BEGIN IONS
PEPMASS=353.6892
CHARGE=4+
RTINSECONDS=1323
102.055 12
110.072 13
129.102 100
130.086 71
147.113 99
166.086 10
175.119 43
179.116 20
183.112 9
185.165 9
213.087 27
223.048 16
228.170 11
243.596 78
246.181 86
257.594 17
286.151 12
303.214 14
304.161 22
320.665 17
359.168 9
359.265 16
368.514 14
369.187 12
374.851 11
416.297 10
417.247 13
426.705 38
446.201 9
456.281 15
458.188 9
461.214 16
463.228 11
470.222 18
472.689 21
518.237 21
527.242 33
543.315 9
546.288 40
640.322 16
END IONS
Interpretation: LKHC(cam)TPDSNIVK
Confidence: confident
Modified residues: carbamidomethylation on C4 | Matched intensity: 59% | Cleavages seen: 6 of 11 | Protein: E3 ubiquitin-protein ligase SMURF2 (SMURF2, Q9HAU4) | Order not shown by the fragments: L1-T5, P6-D7
Peak assignments: 110.072 H immonium, 129.102 y1-H2O, 130.086 y1-NH3, 147.113 y1, 213.087 int. PD, 228.170 y2-H2O, 246.181 y2, 320.665 b5 2+, 359.265 y3, 426.705 b7 2+, 456.281 y4-NH3, 461.214 b8-H2O 2+, 470.222 b8 2+, 518.237 b9-H2O 2+, 527.242 b9 2+, 543.315 y5-NH3, 640.322 b5

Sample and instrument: The sample was taken from Homo sapiens. Sample conditions: strain: HEK-293T; material: cells. Enzyme: trypsin. Spectra were recorded on Q Exactive using HCD fragmentation.